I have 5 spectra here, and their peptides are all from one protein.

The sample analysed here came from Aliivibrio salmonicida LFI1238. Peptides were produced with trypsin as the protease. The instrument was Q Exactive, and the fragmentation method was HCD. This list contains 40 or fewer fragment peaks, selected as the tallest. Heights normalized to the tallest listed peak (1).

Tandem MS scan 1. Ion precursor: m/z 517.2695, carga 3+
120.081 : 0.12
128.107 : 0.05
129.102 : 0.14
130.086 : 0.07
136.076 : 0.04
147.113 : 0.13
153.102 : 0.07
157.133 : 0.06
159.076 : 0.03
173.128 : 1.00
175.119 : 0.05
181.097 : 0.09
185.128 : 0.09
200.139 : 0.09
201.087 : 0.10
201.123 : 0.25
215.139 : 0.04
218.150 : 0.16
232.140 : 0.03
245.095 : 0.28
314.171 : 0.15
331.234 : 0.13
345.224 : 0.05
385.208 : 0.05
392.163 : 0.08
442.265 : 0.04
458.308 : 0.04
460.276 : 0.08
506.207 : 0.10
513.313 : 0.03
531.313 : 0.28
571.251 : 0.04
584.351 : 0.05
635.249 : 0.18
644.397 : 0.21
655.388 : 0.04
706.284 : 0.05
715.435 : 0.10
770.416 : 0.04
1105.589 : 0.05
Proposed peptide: TVPM[+15.9949]FNEALAELAK (secure, 99%)
What each peak is: 173.128 is a2 | 245.095 is internal PM[+15.9949] | 531.313 is y5 | 201.123 is b2 | 644.397 is y6 | 635.249 is internal PM[+15.9949]FNE | 218.150 is y2 | 314.171 is internal EAL | 129.102 is y1-H2O | 147.113 is y1 | 331.234 is y3 | 120.081 is imm. F | 506.207 is internal PM[+15.9949]FN | 201.087 is internal EA | 715.435 is y7 | 200.139 is y2-H2O | 185.128 is internal AL | 460.276 is y4 | 392.163 is internal PM[+15.9949]F | 130.086 is y1-NH3 | 157.133 is internal AL-CO | 385.208 is internal EALA | 1105.589 is y10 | 706.284 is internal PM[+15.9949]FNEA | 442.265 is y4-H2O

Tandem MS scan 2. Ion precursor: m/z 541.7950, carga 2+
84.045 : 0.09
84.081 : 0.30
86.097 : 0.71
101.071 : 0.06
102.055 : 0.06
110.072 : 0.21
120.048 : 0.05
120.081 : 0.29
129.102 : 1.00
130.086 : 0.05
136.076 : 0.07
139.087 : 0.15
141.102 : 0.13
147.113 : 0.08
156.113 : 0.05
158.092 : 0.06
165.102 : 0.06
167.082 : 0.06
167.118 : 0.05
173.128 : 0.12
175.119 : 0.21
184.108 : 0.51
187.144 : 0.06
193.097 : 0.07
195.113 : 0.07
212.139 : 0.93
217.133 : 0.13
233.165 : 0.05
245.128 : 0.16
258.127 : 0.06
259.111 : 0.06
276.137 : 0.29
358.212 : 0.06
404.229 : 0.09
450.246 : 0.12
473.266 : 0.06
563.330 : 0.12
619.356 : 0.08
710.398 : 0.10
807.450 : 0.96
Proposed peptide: M[+15.9949]KPFIFGAR (secure, 98%)
What each peak is: 807.450 is y7 | 212.139 is b2-CH4SO | 86.097 is imm. L/I | 84.081 is imm. K-NH3 | 276.137 is b2 | 120.081 is imm. F | 175.119 is y1 | 450.246 is y4 | 563.330 is y5 | 710.398 is y6 | 404.229 is y7^2+ | 158.092 is y1-NH3 | 258.127 is b2-H2O | 358.212 is internal PFI | 259.111 is b2-NH3 | 120.048 is a1

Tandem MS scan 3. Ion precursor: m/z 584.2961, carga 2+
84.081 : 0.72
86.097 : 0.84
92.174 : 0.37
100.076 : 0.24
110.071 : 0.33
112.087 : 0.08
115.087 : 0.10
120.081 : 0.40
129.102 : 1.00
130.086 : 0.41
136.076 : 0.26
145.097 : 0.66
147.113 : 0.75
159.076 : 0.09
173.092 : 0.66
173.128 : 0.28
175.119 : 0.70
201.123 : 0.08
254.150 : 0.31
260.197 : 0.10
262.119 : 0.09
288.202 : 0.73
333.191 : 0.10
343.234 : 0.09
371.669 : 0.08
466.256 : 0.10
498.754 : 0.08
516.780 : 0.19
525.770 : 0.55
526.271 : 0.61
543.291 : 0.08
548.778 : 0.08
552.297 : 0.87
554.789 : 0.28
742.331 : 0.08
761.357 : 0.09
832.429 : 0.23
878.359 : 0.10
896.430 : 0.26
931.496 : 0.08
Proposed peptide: ATVSMRDM[+15.9949]LK (probable, 90%); or ATVSM[+15.9949]RDMLK (outside chance, 5%)
What each peak is for the first candidate: 129.102 is y1-H2O | 552.297 is precursor-CH4SO^2+ | 86.097 is imm. L/I | 147.113 is y1 | 84.081 is imm. K-NH3 | 145.097 is a2 | 173.092 is b2 | 130.086 is y1-NH3 | 254.150 is b3-H2O | 896.430 is y7 | 832.429 is y7-CH4SO | 516.780 is y9-CH4SO^2+ | 260.197 is y2 | 761.357 is b7 | 343.234 is y3-CH4SO | 112.087 is imm. R-NH3 | 548.778 is y9^2+ | 931.496 is y8-CH4SO

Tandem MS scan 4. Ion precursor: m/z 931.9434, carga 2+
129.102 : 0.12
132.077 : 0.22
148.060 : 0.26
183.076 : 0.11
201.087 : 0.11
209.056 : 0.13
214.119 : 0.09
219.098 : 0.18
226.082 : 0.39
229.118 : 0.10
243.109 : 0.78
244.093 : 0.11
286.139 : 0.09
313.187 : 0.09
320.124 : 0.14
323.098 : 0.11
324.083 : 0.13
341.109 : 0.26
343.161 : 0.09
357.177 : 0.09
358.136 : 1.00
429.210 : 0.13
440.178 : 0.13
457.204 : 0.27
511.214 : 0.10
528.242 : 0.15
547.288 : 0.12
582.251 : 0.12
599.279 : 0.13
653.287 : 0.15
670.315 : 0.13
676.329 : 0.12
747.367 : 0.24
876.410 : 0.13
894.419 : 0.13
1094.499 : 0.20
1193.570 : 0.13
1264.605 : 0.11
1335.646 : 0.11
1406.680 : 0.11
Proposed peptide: NQDVAAAVAEKDGFVEAE (secure, 99%)
What each peak is: 358.136 is b3 | 243.109 is b2 | 226.082 is b2-NH3 | 457.204 is b4 | 148.060 is y1 | 341.109 is b3-NH3 | 1094.499 is y10 | 219.098 is y2 | 528.242 is b5 | 653.287 is b7-NH3 | 320.124 is internal DGF | 876.410 is y8-H2O | 894.419 is y8 | 599.279 is b6 | 670.315 is b7 | 1193.570 is y11 | 440.178 is b4-NH3 | 429.210 is a4 | 582.251 is b6-NH3 | 1406.680 is y14 | 201.087 is y2-H2O | 1264.605 is y12 | 1335.646 is y13 | 244.093 is internal QD | 511.214 is b5-NH3 | 229.118 is internal VE | 313.187 is internal VAAA | 286.139 is internal DVA | 343.161 is internal QDV | 357.177 is internal DVAA | 214.119 is internal AAA

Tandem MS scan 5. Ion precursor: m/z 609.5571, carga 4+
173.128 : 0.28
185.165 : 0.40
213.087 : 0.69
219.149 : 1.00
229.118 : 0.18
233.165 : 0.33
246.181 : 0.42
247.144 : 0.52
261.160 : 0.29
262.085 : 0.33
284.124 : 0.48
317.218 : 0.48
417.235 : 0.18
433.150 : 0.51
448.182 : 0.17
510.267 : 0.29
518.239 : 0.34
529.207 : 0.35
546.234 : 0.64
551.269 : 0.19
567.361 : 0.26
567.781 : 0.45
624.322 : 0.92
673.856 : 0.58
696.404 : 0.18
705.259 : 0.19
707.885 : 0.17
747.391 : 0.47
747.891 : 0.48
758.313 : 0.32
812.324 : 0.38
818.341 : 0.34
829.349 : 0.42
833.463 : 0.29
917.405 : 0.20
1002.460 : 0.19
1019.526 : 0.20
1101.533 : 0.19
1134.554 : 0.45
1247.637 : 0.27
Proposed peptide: NM[+15.9949]NGLPDALFVIDADHEHIAVK (secure, 99%)
What each peak is: 219.149 is internal FV-CO | 624.322 is y11^2+ | 213.087 is internal PD | 546.234 is b5 | 673.856 is y12^2+ | 247.144 is internal FV | 433.150 is b4 | 317.218 is y3 | 284.124 is internal PDA | 747.891 is y13^2+ iso1 | 747.391 is y13^2+ | 567.781 is y10^2+ | 1134.554 is y10 | 246.181 is y2 | 829.349 is b8 | 812.324 is b8-NH3 | 529.207 is b5-NH3 | 518.239 is a5 | 233.165 is internal LF-CO | 262.085 is b2 | 758.313 is b7 | 833.463 is y7 | 510.267 is y9^2+ | 261.160 is internal LF | 1247.637 is y11 | 567.361 is y5 | 1019.526 is y9 | 229.118 is internal ID | 696.404 is y6 | 417.235 is y7^2+

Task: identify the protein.
Small ribosomal subunit protein uS2 (rpsB, B6EK57).

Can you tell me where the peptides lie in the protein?
ATVSMRDMLK (2-11), MKPFIFGAR (27-35), TVPMFNEALAELAK (46-59), NMNGLPDALFVIDADHEHIAVK (153-174), NQDVAAAVAEKDGFVEAE (226-243).

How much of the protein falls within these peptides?
Together they cover 73 out of 243 residues (30%).